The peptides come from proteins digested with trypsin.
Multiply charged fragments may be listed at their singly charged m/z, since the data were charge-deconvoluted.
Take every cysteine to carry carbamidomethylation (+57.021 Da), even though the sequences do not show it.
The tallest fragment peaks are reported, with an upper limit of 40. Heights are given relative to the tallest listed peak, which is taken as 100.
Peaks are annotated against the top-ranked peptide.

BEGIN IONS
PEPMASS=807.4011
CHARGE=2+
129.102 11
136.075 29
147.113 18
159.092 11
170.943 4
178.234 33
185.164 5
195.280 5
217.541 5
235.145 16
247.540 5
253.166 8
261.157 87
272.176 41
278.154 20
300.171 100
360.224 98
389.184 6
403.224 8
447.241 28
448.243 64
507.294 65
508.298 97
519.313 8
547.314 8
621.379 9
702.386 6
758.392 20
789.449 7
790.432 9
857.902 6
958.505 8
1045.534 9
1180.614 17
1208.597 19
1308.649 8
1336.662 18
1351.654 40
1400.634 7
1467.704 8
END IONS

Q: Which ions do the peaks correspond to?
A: y1-H2O (129.102), Imm-Y (136.075), y1 (147.113), b2-NH3 (253.166), y2 (278.154), y3-NH3 (389.184), b6 (758.392), b8 (958.505), b9 (1045.534), b10 (1208.597), b11 (1336.662), b12 (1467.704)

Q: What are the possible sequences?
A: LRFPEDSISYQMK
Posterior probability: 0.99
Competing matches: none found

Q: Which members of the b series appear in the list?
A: b6, b8, b9, b10, b11 and b12.

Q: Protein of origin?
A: Uncharacterized protein LOC113496321 (LOC113496321, A0A7E5VSG0, Trichoplusia ni), residues 240 to 252.

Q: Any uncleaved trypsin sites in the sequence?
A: Missed cleavage count: 1; located after R2.